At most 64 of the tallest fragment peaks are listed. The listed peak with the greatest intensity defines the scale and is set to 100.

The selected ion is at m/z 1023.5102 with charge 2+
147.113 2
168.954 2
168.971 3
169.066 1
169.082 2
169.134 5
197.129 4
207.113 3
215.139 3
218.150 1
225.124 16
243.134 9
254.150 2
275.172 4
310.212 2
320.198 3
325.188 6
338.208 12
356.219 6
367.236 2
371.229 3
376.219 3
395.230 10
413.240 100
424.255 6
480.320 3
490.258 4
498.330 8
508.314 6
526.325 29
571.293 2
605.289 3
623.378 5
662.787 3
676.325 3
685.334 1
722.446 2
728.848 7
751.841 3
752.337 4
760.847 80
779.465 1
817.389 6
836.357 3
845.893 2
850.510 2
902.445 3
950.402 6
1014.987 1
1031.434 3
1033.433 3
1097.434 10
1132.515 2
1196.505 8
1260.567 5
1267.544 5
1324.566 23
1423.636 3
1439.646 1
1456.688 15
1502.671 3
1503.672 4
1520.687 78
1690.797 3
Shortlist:
1. [+42.0106]-ISLGLPVGAVM[+15.9949]NC[+57.0215]ADNTGAK (75%)
2. none of these (25%)
Precursor neutral mass: 2045.006 Da
Fragment assignments:
y1	147.113
int. PV-CO	169.134
int. PV	197.129
a2	215.139
y2	218.150
b2-H2O	225.124
b2	243.134
int. PVG	254.150
y3	275.172
int. LPV	310.212
int. PVGA	325.188
b3-H2O	338.208
b3	356.219
int. GLPV	367.236
int. SLGL	371.229
y4	376.219
b4-H2O	395.230
b4	413.240
int. PVGAV	424.255
y5	490.258
a5	498.330
b5-H2O	508.314
b5	526.325
int. PVGAVM[+15.9949]	571.293
y6	605.289
b6	623.378
y13++	662.787
y7	676.325
b7	722.446
y15-CH4SO++	728.848
y15-H2O++	751.841
y15-NH3++	752.337
y15++	760.847
b8	779.465
y16++	817.389
y8	836.357
y17++	845.893
b9	850.510
y18++	902.445
y9	950.402
precursor-NH3++	1014.987
y10-CH4SO	1033.433
y10	1097.434
y11	1196.505
y13-CH4SO	1260.567
y12	1267.544
y13	1324.566
y14	1423.636
y15-CH4SO	1456.688
y15-H2O	1502.671
y15-NH3	1503.672
y15	1520.687
y17	1690.797

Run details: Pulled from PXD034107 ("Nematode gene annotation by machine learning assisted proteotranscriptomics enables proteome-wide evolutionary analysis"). The sample derives from Caenorhabditis elegans. Sample details: fraction: gel slice 7. Proteins were cut into peptides with trypsin. For these measurements the instrument was Q Exactive and fragmentation was done by HCD.